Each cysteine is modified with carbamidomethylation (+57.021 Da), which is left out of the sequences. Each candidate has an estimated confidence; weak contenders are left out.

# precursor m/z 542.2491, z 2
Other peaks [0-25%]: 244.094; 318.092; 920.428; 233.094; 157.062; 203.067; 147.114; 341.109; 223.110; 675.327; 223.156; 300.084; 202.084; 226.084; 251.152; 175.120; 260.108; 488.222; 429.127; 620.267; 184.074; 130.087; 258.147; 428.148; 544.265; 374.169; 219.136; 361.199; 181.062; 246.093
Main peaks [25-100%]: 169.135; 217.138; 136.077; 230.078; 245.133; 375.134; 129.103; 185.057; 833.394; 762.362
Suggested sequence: YSASGGAEWR
Assignment confidence: 99%
Modified residues: none; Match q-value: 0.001; Source protein: Exportin-2 (A0A8R2ANK0); Protein positions: 417-426; Taxon: Bombyx mori; Order not shown by the fragments: G5-E8
Matched peaks: 136.077 imm Y, 175.120 y1, 184.074 SGG-H2O internal, 202.084 SGG internal, 223.110 a2, 233.094 b2-H2O, 361.199 y2, 675.327 y6, 762.362 y7, 833.394 y8, 920.428 y9

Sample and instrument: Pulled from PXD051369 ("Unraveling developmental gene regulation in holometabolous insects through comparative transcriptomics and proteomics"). Organism: Bombyx mori. Protein cleavage by trypsin. Fragmentation by HCD; spectra measured on Orbitrap Exploris 480.